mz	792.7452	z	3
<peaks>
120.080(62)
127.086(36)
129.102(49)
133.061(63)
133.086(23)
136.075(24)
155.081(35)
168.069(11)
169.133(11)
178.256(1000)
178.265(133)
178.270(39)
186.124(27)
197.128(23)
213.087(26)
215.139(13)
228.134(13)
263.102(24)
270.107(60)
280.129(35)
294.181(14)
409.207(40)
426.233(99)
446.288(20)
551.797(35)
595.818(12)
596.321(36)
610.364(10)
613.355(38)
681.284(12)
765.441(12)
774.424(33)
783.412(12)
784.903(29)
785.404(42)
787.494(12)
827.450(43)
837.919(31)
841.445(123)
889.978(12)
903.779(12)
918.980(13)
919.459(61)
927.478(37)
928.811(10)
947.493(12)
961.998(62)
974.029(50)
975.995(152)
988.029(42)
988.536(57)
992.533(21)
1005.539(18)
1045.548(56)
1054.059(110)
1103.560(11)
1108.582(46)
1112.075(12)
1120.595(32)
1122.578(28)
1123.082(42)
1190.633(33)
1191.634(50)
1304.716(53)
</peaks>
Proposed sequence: GPDPGVPAYRFVRFDYIPPVN (90%)
Modified residues: none
Calculated monoisotopic mass: 2375.2063 Da
Matched intensity: 31%
Bonds covered: 9 of 20
Protein: Thrombospondin-2 (THBS2, P35442)
Fragment matches:
- 133.061: y1 +N
- 426.233: y4 +PPV
- 1120.595: y9
- 927.478: y15(2+)
- 1005.539: y17(2+) +GV
- 1054.059: y18(2+) +P
- 155.081: b2 +GP
- 270.107: b3 +D
- 837.919: b15(2+)
- 919.459: b16(2+) +Y
- 975.995: b17(2+) +I
- 1122.578: b20(2+) +PPV
- 409.207: y4-17
- 1103.560: y9-17
- 551.797: y9-18(2+)
- 918.980: y15-17(2+)
- 1045.548: y18-17(2+)
- 127.086: a2
- 294.181: internal PPV
- 120.080: Imm-F
- 136.075: Imm-Y
- 1123.082: b20(2+) iso1

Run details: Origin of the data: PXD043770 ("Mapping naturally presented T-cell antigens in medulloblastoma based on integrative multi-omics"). Sample: Homo sapiens. Experimental condition: material: brain tumor tissue; clinical group: medulloblastoma; extract: HLA class II immunoprecipitation (Tü39 and L243). Digestion enzyme: none used. Spectra were acquired by HCD fragmentation; the instrument was Orbitrap Fusion Lumos.